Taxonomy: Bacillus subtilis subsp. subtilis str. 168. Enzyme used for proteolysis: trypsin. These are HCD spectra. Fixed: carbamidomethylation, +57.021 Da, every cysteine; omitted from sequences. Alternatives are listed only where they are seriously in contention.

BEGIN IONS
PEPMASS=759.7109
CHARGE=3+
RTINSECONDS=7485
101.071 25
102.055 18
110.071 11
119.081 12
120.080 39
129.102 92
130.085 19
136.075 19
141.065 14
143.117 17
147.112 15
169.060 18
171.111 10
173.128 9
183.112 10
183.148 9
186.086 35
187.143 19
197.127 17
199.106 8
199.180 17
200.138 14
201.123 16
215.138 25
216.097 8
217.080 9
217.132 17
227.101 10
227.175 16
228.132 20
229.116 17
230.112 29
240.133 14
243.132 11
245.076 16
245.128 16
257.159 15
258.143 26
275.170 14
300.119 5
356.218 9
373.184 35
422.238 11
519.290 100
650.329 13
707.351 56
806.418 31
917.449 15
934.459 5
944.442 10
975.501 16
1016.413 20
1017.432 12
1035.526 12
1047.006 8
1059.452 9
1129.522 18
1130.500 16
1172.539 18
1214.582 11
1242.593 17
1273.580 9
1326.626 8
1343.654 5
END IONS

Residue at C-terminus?
K = lysine.

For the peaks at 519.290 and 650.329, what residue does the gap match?
Observed difference: 131.039. Matching residue: methionine (M). Residue mass: 131.040.

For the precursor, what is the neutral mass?
2276.111 Da, from (m/z − 1.00728) × 3.

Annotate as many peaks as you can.
101.071,imm(Q)
102.055,imm(E)
120.080,imm(F)
129.102,y_1-H2O
130.085,y_1-NH3
147.112,y_1
169.060,b_2-NH3
186.086,b_2
257.159,y_2-H2O
258.143,y_2-NH3
275.170,y_2
356.218,int. ELL
373.184,int. PFQ
422.238,y_3
519.290,y_4
650.329,y_5
707.351,y_6
806.418,y_7
917.449,y_8-NH3
1016.413,b_9
1035.526,y_9
1242.593,b_11

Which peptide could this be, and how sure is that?
  ANTDEEARELLTQVGMPFQK	firm, 99%